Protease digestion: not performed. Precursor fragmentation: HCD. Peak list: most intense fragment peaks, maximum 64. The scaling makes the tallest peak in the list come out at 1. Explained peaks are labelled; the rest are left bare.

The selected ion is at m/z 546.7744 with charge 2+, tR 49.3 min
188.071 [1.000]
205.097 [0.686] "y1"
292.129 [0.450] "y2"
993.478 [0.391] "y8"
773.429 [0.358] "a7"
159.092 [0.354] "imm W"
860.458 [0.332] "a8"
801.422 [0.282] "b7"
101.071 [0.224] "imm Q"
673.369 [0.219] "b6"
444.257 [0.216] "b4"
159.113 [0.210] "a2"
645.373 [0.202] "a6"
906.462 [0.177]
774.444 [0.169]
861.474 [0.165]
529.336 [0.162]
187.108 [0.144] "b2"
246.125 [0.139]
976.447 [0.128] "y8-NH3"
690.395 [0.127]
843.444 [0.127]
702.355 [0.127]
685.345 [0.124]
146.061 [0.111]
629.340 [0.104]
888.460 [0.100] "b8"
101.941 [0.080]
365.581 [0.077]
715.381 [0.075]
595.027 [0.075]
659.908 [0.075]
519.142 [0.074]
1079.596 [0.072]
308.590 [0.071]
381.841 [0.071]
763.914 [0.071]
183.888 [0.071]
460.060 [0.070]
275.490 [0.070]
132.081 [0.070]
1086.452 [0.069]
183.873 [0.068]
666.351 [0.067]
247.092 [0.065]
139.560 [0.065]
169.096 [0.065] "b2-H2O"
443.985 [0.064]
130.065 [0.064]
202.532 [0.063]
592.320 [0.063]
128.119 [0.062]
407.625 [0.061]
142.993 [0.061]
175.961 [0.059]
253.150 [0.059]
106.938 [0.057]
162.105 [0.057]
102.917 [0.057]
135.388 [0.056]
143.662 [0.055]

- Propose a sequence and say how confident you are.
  {"VSTRQTQSW": 0.99}

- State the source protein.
  Protein ARK2N (ARK2N, Q96B23), residues 366 to 374.